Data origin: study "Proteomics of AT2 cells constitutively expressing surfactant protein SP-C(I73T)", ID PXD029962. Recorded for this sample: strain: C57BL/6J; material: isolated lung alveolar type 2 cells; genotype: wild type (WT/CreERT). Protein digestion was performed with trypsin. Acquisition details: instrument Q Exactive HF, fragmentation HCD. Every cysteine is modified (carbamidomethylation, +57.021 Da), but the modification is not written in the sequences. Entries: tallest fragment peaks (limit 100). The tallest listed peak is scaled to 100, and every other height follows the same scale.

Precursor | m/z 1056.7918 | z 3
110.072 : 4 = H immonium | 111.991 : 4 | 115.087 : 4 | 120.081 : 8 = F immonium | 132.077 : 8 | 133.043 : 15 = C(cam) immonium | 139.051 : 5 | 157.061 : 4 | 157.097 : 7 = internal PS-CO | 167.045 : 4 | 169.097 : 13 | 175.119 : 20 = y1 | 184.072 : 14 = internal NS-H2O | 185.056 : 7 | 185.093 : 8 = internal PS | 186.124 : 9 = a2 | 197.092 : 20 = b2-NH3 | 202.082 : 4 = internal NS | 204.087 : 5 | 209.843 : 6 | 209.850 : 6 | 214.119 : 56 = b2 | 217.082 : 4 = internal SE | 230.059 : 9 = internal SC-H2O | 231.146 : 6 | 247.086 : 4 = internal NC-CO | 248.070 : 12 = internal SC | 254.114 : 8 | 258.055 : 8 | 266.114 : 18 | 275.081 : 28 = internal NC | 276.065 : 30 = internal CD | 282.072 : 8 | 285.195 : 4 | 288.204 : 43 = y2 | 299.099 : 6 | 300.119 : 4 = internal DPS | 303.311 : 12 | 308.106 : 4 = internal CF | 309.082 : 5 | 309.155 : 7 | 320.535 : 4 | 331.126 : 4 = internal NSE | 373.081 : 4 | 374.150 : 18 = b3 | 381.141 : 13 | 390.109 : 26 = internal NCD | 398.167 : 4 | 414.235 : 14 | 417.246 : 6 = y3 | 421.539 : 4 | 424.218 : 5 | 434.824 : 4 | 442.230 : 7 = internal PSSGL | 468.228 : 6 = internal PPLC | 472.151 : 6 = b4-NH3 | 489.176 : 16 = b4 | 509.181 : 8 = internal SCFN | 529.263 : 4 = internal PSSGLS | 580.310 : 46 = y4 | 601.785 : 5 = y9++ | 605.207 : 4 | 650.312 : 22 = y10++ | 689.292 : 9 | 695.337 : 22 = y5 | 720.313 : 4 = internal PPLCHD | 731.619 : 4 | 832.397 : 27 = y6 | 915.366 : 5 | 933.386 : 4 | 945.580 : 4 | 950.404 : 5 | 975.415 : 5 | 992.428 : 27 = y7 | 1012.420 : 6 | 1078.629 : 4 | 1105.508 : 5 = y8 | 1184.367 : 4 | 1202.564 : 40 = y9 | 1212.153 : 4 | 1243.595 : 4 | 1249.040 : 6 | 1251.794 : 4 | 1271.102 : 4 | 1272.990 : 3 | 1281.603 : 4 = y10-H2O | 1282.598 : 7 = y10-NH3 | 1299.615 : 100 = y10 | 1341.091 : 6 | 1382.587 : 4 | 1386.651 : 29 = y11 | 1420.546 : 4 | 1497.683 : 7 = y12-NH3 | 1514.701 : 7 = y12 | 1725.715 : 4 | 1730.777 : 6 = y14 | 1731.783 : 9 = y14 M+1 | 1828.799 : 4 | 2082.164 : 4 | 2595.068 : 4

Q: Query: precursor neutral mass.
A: 3167.354 Da, obtained as 3 × (m/z − 1.00728).

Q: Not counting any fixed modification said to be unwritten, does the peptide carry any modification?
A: No, none to report.

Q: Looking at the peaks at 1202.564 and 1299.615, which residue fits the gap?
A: They sit 97.051 apart, and that matches proline (P) (residue mass 97.053).

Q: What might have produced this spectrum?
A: VNCDPSSGLSCFNSEQSPPLCHDYELR
Probability correct: 0.99

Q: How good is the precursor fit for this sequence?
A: With a calculated m/z of 1056.7867, the error comes to +4.8 ppm.